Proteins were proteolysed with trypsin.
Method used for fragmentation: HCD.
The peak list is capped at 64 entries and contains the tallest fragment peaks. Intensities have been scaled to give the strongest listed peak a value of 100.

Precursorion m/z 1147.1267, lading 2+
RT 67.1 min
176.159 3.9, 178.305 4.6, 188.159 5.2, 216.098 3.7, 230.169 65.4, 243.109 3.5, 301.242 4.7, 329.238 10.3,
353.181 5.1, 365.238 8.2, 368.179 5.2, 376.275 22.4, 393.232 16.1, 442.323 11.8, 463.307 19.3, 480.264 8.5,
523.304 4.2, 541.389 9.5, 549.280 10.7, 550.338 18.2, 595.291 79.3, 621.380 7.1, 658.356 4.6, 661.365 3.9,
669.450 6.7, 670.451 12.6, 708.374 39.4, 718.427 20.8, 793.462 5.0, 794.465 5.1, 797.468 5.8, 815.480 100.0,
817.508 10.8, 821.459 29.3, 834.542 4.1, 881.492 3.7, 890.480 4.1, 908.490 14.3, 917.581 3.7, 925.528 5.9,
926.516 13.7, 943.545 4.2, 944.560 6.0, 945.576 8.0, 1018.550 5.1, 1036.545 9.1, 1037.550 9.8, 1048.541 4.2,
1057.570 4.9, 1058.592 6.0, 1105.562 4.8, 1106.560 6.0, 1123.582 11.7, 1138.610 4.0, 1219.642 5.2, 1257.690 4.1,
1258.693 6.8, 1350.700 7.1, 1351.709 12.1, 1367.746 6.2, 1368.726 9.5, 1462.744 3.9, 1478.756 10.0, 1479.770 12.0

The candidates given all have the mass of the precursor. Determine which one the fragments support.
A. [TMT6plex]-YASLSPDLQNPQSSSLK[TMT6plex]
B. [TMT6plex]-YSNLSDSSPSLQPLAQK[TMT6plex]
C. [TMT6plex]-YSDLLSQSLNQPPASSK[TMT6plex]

[TMT6plex]-YSDLLSQSLNQPPASSK[TMT6plex], labeled C.

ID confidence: secure
Ions assigned: 216.098 SQ internal, 230.169 whole tag, 243.109 NQ internal, 353.181 PPAS internal, 365.238 a1, 376.275 y1, 393.232 b1, 463.307 y2, 480.264 b2, 550.338 y3, 595.291 b3, 621.380 y4, 708.374 b4, 718.427 y5, 793.462 a5, 794.465 a5 13C, 797.468 y6-H2O, 815.480 y6, 821.459 b5, 890.480 b6-H2O, 908.490 b6, 925.528 y7-H2O, 926.516 y7-NH3, 943.545 y7, 1036.545 b7, 1037.550 b7 13C, 1105.562 b8-H2O, 1106.560 b8-NH3, 1123.582 b8, 1138.610 parent-NH3 2+, 1219.642 b9-NH3, 1257.690 y10, 1350.700 b10, 1367.746 y11-H2O, 1368.726 y11-NH3, 1478.756 b11, 1479.770 b11 13C